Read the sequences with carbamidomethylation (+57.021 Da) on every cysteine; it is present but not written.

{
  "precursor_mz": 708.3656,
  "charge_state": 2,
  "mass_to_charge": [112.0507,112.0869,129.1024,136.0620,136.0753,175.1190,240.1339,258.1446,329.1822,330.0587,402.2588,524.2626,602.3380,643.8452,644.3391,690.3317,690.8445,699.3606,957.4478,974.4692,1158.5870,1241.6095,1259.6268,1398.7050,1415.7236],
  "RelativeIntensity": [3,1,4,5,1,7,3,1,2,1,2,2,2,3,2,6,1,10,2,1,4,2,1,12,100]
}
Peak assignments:
175.1190: y1 +R
402.2588: y3 +AR
602.3380: y5 +AE
974.4692: y8 +NEE
1158.5870: y10 +AL
643.8452: y11 2+ +K
258.1446: b2 +EK
329.1822: b3 +A
1241.6095: b11
957.4478: y8-NH3
240.1339: b2-H2O
699.3606: parent-H2O 2+
1415.7236: parent
112.0869: imm(R-NH3)
Best candidate: EKALNEEAEARR [near certain]
Modifications: none; Intensity explained: 79%; Cleavages seen: 7 of 11; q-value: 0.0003; Protein: Large ribosomal subunit protein eL19A (RPL19A, P0CX82); Residues: 152-163; Species: Saccharomyces cerevisiae; Precursor neutral mass: 1414.717 Da

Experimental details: Organisms in this study: Chlamydomonas reinhardtii and Saccharomyces cerevisiae. Sample conditions: material: cell lysate; medium: full medium with 2% glucose; extract: GFP-Trap co-immunoprecipitation, on-bead tryptic digest. Digestion protease: trypsin. Instrument = Q Exactive HF. Fragment m/z values are singly charged equivalents where a charge could be assigned, and as recorded otherwise.